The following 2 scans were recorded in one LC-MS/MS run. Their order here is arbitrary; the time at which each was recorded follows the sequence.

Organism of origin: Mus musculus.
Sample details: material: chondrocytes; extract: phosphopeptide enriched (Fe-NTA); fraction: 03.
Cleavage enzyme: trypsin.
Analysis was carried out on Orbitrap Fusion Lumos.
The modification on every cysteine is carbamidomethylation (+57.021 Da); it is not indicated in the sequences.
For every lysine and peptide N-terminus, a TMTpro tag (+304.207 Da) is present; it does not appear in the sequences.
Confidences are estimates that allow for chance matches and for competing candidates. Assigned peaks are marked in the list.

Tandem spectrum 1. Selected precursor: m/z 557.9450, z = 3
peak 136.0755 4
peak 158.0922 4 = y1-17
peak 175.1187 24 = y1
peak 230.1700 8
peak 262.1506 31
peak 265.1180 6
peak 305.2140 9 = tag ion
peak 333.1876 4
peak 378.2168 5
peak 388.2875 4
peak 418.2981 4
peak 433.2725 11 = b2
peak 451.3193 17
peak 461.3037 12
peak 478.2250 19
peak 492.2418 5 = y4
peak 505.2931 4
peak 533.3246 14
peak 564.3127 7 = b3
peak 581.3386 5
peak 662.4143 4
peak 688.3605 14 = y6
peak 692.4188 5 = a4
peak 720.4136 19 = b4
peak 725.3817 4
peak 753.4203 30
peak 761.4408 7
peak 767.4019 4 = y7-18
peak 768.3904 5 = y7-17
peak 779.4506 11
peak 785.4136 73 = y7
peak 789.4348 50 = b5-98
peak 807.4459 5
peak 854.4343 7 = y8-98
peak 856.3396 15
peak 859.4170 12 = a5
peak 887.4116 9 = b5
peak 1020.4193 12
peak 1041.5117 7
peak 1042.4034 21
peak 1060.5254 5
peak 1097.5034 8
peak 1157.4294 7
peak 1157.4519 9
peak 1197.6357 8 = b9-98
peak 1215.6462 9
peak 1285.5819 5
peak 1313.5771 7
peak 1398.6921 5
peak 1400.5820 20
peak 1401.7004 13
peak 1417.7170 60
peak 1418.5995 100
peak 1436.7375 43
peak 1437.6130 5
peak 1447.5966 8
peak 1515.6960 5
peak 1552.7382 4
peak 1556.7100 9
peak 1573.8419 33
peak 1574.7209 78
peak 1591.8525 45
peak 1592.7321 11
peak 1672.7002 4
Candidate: GAMRS(ph)PPVDTTR - 0.99
Eluted at 44.1 min

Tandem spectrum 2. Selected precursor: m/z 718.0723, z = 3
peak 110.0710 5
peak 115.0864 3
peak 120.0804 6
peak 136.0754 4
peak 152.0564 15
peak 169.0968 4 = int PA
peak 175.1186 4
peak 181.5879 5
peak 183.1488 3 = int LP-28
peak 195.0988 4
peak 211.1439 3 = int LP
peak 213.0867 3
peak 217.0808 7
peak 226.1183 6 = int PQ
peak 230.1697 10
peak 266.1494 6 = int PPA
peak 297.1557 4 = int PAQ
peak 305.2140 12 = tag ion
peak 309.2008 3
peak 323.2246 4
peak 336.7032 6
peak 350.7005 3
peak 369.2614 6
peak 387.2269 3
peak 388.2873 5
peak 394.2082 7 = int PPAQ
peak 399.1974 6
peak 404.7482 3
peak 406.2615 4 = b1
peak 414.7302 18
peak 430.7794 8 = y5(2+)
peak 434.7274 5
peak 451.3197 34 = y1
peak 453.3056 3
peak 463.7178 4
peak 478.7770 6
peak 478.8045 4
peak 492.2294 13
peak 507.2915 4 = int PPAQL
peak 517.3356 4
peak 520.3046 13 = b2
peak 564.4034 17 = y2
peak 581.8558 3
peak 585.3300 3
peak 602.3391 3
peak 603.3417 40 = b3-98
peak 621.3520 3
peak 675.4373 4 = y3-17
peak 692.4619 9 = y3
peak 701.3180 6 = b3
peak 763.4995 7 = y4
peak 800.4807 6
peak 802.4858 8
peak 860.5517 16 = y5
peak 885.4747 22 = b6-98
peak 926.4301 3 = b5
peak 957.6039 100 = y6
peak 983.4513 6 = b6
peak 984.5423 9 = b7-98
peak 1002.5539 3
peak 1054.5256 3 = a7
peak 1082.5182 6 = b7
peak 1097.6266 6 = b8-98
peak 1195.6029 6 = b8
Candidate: TNT(ph)PQGVLPPAQLK - 0.99
Eluted at 89.3 min